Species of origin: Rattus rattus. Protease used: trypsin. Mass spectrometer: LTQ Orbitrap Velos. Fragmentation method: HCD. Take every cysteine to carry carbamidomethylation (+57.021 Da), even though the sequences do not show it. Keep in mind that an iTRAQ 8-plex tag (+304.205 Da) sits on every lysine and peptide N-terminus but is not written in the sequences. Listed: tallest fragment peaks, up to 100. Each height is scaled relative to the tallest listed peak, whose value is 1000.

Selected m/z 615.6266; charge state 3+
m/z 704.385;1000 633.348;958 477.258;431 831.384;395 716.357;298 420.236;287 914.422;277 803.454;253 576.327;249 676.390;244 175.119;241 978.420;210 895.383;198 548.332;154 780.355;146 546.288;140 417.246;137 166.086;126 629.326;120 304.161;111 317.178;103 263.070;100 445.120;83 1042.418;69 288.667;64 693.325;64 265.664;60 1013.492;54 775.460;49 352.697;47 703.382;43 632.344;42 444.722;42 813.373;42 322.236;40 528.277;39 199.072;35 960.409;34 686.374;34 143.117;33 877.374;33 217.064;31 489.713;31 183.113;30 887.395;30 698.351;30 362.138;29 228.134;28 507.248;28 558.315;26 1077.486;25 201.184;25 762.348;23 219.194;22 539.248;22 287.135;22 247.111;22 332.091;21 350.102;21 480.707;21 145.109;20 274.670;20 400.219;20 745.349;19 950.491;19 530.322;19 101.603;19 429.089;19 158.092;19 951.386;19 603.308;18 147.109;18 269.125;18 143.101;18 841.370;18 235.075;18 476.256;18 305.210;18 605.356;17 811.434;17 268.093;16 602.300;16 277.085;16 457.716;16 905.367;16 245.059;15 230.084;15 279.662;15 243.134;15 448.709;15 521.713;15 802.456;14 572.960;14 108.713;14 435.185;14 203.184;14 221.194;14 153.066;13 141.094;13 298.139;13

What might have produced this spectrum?
DGVGAVM[Oxidation]DSM[Oxidation]ELER
Confidence: very strong
Next best: none

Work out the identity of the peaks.
y1 = 175.12 | y2 = 304.16 | y3 = 417.25 | y4 = 546.29 | y5 = 693.33 | y6 = 780.36 | y7 = 895.38 | y8 = 1042.42 | y8^2+ = 521.71 | b1 = 420.24 | b2 = 477.26 | b3 = 576.33 | b4 = 633.35 | b5 = 704.39 | b6 = 803.45 | b7 = 950.49 | y1-17 = 158.09 | y2-17 = 287.14 | y3-17 = 400.22 | y4-18 = 528.28 | y5-64 = 629.33 | y6-64 = 716.36 | y6-18 = 762.35 | y7-64 = 831.38 | y7-18 = 877.37 | y8-64 = 978.42 | y8-64^2+ = 489.71 | y9-64 = 1077.49 | b3-18 = 558.32 | b5-18 = 686.37 | a3 = 548.33 | a4 = 605.36 | a5 = 676.39 | a6 = 775.46 | int(SM[Oxidation]-18) = 217.06 | int(VGA) = 228.13 | int(SM[Oxidation]) = 235.08 | int(EL) = 243.13 | int(VM[Oxidation]) = 247.11 | int(M[Oxidation]D) = 263.07 | int(M[Oxidation]E) = 277.09 | int(M[Oxidation]DS-18) = 332.09 | int(M[Oxidation]DS) = 350.10 | int(VM[Oxidation]D) = 362.14 | tag ion = 305.21

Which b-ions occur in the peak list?
b1, b2, b3, b4, b5, b6 and b7.

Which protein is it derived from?
Elongation factor G, mitochondrial (Gfm1, Q07803, Rattus norvegicus), residues 84 to 97.

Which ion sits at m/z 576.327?
The identity of the m/z 576.327 peak is b3: the first 3 residues (DGV), charge 1+.